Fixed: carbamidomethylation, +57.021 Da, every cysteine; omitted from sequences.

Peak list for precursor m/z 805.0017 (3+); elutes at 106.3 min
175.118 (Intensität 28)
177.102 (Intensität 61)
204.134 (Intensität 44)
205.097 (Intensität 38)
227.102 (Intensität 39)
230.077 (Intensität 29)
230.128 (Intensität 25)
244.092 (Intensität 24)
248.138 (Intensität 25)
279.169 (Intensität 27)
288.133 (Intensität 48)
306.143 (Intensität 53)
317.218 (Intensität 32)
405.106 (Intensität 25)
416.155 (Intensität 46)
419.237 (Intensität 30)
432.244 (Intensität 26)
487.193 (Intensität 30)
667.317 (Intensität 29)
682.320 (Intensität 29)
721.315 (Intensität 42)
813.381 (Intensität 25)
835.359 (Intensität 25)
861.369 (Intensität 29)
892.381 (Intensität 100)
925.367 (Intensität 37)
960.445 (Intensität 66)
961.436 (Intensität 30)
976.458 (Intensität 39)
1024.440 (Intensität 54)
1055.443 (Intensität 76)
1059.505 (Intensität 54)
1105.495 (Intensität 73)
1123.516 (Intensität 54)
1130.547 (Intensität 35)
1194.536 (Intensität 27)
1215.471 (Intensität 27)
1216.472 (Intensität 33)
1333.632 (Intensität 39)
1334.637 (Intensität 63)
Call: GFTLDQFM[Oxidation]NQCYGNCEDLGK
Estimated confidence: very high, 99%
Lower-ranked matches: nothing close
Mods: oxidation on M8
Formula: C101H149N27O36S3
Calculated monoisotopic mass: 2411.9821 Da
Mass error: +0.5 ppm
Share of listed intensity explained: 39%
Cleavages seen: 10 of 19
Stretches of unproven order: G1-F2, L4-Q10, C15-E16, G19-K20
Identified fragments:
y2 204.13
y3 317.22
y4 432.24
y6 721.32
y7 835.36
y8 892.38
y9 1055.44
y10 1215.47
b2 205.10
b3 306.14
b3-H2O 288.13
a2 177.10
int(CED) 405.11
y10 isotope 1216.47

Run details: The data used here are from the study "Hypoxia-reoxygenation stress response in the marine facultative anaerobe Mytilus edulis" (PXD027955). The specimen is from Mytilus edulis. Sample details: material: digestive gland mitochondria; extract: phosphoprotein enrichment; treatment: normoxic control. Proteolytic enzyme: trypsin. Acquisition instrument: Q Exactive.